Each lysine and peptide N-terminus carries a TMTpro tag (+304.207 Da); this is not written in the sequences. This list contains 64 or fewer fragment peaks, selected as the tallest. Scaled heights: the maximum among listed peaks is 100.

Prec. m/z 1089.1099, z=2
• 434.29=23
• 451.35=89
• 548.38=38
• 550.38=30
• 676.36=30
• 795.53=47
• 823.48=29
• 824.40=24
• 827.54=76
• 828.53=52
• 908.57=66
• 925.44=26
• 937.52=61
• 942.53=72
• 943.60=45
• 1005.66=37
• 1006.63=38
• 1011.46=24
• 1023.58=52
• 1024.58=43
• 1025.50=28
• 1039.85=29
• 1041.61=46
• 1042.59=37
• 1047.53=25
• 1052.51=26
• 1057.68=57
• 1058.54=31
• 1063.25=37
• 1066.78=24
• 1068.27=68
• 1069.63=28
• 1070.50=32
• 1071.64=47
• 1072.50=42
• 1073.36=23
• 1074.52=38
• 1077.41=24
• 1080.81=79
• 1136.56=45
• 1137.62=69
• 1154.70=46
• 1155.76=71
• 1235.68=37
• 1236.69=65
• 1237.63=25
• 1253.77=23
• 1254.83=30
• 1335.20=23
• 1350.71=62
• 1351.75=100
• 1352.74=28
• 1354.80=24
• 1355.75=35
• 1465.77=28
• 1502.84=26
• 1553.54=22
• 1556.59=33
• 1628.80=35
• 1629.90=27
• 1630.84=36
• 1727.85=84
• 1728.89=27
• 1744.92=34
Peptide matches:
* ENGAFTVLVDNYVK: 99%
Modifications: only the fixed ones
Molecular formula: C87[13C]14H159N19[15N]4O29
Calculated monoisotopic mass: 2176.2025 Da
Backbone bonds with an ion: 11 of 13
From protein: Isoleucine--tRNA ligase, cytoplasmic (IARS1, P41252)
Protein's organism: Homo sapiens
Ions assigned: 451.35 [y1]; 550.38 [y2]; 827.54 [y4]; 942.53 [y5]; 1041.61 [y6]; 1154.70 [y7]; 1253.77 [y8]; 1354.80 [y9]; 1629.90 [y12]; 434.29 [b1]; 548.38 [b2]; 676.36 [b4]; 823.48 [b5]; 1023.58 [b7]; 1136.56 [b8]; 1235.68 [b9]; 1350.71 [b10]; 925.44 [y5-NH3]; 828.53 [y4 M+1]; 943.60 [y5 M+1]; 1042.59 [y6 M+1]

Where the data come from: Taxonomy: Homo sapiens. The proteins had been digested by trypsin. Mass spectrometer: Orbitrap Fusion Lumos. Fragmentation method: CID. Fragments were measured at unit resolution, so match them within 0.5 m/z.